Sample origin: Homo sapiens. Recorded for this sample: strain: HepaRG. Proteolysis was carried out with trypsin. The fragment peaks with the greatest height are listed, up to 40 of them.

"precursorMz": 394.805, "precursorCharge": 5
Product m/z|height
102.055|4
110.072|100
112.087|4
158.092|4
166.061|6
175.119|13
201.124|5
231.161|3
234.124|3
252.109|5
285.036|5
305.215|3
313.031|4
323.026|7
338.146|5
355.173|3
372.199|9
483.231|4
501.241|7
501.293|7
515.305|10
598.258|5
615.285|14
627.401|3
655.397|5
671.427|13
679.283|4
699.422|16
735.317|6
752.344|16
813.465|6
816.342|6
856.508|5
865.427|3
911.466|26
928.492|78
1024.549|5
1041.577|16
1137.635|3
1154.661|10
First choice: (+304.21)-RTHNDIIHNENM(+15.99)R (99%)
Formula: C74[13C]7H133N27[15N]2O26S
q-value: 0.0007
Organism: Homo sapiens
Neutral mass: 1968.989 Da
Order taken from the database: T2-H3, N9-M12
Fragment assignments: 102.06 imm(E), 110.07 imm(H), 112.09 imm(R-17), 158.09 y1-17, 175.12 y1, 231.16 b1(2+), 252.11 int(HN), 305.22 intact tag, 372.20 y3-64, 501.24 y4-64, 615.29 y5-64, 671.43 a3, 679.28 y5, 699.42 b3, 752.34 y6-64, 813.47 b4, 816.34 y6, 865.43 y7-64, 911.47 b5-17, 928.49 b5, 1024.55 b6-17, 1041.58 b6, 1137.64 b7-17, 1154.66 b7